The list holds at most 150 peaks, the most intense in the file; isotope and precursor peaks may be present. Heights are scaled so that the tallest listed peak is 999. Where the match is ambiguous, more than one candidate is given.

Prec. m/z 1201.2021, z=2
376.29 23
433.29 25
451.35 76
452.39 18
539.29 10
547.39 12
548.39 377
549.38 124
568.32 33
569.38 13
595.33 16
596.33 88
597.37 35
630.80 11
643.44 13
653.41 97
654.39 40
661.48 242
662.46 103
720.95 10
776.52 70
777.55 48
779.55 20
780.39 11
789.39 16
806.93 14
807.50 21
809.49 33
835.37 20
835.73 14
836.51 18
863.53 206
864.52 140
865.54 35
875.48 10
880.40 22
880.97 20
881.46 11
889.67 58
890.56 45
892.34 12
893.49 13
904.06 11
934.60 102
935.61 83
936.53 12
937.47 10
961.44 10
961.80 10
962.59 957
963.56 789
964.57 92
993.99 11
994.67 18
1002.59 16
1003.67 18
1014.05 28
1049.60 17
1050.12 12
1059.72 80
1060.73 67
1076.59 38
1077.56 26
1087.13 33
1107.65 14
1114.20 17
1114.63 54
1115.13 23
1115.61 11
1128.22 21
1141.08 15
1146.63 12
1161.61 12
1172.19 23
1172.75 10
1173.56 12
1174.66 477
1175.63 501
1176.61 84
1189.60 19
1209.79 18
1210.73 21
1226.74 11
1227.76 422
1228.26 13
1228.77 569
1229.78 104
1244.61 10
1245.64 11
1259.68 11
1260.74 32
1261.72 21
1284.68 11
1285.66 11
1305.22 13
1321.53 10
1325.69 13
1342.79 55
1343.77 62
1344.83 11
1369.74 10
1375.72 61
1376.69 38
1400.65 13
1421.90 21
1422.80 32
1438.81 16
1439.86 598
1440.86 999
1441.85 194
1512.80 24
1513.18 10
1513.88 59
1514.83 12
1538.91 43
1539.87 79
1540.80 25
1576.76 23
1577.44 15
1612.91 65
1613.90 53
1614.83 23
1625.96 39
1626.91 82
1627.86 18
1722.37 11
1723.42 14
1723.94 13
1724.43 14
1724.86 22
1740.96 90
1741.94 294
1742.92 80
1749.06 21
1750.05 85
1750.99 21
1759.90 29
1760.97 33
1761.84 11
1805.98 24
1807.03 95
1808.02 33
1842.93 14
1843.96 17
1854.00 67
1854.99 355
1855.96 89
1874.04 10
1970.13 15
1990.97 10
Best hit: (tmtpro)-AGYGPLVPDPAGLLDLPK(tmtpro)
Confidence in the match: 99%
Share of listed intensity explained: 41%; Bonds covered: 11 of 17; Protein: Secreted protein (KY5_6254c, A0A291QI61); Taxon: Streptomyces formicae; Order taken from the database: G2-Y3, P5-L6, P8-D9, P10-L13
Fragment ions: 451.35 y1 +K(tmtpro) | 548.39 y2 +P | 661.48 y3 +L | 776.52 y4 +D | 889.67 y5 +L | 1227.76 y9 | 1439.86 y11 +PD | 1538.91 y12 +V | 1749.06 y14 +PL | 1805.98 y15 +G | 376.29 b1 +(tmtpro)-A | 596.33 b3 +GY | 653.41 b4 +G | 863.53 b6 +PL | 962.59 b7 +V | 1174.66 b9 +PD | 1512.80 b13 | 1625.96 b14 +L | 1740.96 b15 +D | 1854.00 b16 +L | 1210.73 y9-NH3 | 1421.90 y11-H2O | 1422.80 y11-NH3 | 568.32 a3 | 934.60 a7 | 452.39 y1 M+1 | 549.38 y2 M+1 | 597.37 b3 M+1 | 654.39 b4 M+1 | 662.46 y3 M+1 | 864.52 b6 M+1

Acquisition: The sample was obtained from Streptomyces formicae. Recorded for this sample: material: whole-cell biomass; medium: SFM agar; time: 5 days growth. Proteins were subjected to digestion with trypsin. Spectra were recorded on Orbitrap Eclipse using CID fragmentation. The fragment scans are low resolution (about ±0.5 m/z).